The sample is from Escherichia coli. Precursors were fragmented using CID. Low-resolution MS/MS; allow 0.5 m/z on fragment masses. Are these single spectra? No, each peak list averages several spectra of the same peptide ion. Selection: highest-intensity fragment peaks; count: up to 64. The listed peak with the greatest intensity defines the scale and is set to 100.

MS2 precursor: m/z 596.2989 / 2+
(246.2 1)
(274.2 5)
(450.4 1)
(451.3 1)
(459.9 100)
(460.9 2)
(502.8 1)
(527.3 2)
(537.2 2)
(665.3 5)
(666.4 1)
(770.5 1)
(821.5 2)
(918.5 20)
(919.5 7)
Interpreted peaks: a2 (246.2), b2 (274.2), y9 2+ (459.9), b5 (527.3), y5 (537.2), y6 (665.3), y6 iso1 (666.4), y9 (918.5), y9 iso1 (919.5)
Best match: SWPGVQSFAGR - 99%
Mods: none
Chemical formula: C54H78N16O15
Theoretical neutral mass: 1190.5833 Da
Backbone bonds with an ion: 3 of 10
Source protein: Glyoxylate/hydroxypyruvate reductase A (ghrA, P75913)
Organism: Escherichia coli
Residues whose order the peaks leave open: S1-W2, P3-V5, S7-R11